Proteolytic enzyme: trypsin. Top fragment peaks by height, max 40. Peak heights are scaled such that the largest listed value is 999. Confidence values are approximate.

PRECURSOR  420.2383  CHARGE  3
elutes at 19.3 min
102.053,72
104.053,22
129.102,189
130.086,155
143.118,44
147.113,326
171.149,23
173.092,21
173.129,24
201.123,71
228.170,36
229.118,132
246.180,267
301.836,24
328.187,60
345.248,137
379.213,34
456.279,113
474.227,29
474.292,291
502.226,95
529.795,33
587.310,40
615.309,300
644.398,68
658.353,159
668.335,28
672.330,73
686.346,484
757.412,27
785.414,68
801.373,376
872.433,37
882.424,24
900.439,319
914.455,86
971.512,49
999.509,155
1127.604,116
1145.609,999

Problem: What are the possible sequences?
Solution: LSREEAVEVVK
Probability: 99%

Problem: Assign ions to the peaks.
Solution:
m/z 147.113: y1
m/z 246.180: y2
m/z 345.248: y3
m/z 173.129: y3++
m/z 474.292: y4
m/z 644.398: y6
m/z 529.795: y9++
m/z 1145.609: y10
m/z 201.123: b2
m/z 615.309: b5
m/z 686.346: b6
m/z 785.414: b7
m/z 914.455: b8
m/z 129.102: y1-H2O
m/z 130.086: y1-NH3
m/z 228.170: y2-H2O
m/z 456.279: y4-H2O
m/z 1127.604: y10-H2O
m/z 668.335: b6-H2O
m/z 587.310: a5
m/z 658.353: a6
m/z 229.118: int(VE)
m/z 328.187: int(VEV)
m/z 502.226: int(SREE)

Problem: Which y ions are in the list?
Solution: y1, y2, y3, y4, y6, y9 and y10.

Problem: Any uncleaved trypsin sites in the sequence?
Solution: After R3; 1 in total.